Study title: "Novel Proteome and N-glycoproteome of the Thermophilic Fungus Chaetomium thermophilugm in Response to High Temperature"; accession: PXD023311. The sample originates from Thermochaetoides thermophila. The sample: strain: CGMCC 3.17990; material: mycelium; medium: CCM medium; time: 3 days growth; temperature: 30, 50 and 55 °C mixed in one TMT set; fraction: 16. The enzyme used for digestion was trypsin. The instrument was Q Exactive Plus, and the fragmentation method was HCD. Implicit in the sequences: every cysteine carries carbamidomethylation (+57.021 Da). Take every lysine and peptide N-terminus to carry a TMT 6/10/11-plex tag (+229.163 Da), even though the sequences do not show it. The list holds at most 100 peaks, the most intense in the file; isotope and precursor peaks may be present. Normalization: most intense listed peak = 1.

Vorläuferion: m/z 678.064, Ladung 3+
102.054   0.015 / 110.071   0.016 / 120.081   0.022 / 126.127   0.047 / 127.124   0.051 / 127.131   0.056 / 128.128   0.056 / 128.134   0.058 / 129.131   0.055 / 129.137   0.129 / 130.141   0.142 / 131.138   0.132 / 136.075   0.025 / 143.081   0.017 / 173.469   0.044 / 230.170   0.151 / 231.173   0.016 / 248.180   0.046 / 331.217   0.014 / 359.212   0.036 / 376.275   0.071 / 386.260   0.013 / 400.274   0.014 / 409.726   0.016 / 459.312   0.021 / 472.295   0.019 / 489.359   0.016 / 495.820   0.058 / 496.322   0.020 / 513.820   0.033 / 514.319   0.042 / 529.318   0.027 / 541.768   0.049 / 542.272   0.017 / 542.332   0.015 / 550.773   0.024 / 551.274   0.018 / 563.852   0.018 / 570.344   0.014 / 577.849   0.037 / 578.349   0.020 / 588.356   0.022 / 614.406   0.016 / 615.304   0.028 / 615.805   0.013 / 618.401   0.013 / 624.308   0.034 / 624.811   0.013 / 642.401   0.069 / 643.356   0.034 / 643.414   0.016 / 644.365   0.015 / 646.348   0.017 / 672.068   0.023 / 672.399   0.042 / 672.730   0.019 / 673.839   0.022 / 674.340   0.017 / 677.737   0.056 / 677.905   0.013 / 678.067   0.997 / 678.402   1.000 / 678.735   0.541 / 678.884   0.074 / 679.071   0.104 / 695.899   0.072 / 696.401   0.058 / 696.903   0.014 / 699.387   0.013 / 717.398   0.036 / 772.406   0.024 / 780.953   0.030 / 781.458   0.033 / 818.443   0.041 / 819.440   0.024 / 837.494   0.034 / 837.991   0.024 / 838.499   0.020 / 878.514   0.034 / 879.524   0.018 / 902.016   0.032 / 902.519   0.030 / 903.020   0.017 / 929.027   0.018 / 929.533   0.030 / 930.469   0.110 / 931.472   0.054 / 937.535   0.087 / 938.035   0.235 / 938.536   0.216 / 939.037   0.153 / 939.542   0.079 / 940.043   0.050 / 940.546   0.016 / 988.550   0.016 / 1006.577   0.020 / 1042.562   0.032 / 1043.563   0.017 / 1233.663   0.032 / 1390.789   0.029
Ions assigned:
y1 +K	376.28
y4(2+) +EQK	495.82
y8	1390.79
y8(2+)	695.90
y10(2+) +GL	780.95
y11(2+) +L	837.49
b1 +E	359.21
b2 +L	472.30
b3 +G	529.32
b4 +L	642.40
b8	1042.56
a1	331.22
a4	614.41
precursor-18(3+)	672.07
precursor(3+)	678.07
imm(E)	102.05
whole tag	230.17
tag reporter	126.13
tag reporter	127.12
tag reporter	127.13
tag reporter	128.13
tag reporter	128.13
tag reporter	129.13
tag reporter	129.14
tag reporter	130.14
tag reporter	131.14
whole tag iso1	231.17
y4(2+) iso1	496.32
precursor-18(3+) iso1	672.40
precursor-18(3+) iso2	672.73
precursor(3+) iso1	678.40
precursor(3+) iso2	678.74
precursor(3+) iso3	679.07
y8(2+) iso1	696.40
y8(2+) iso2	696.90
y10(2+) iso1	781.46
y11(2+) iso1	837.99
y11(2+) iso2	838.50
b8 iso1	1043.56
Sequence: ELGLPTSDEQKK (0.99)
PTMs: only the fixed ones; Theoretical neutral mass: 2031.1821 Da; Intensity explained: 65%; Protein: Nuclear movement protein nudC (CTHT_0060780, G0SF47); Residues: 179-190; Precursor neutral mass: 2031.170 Da; Order taken from the database: P5-D8, E9-K11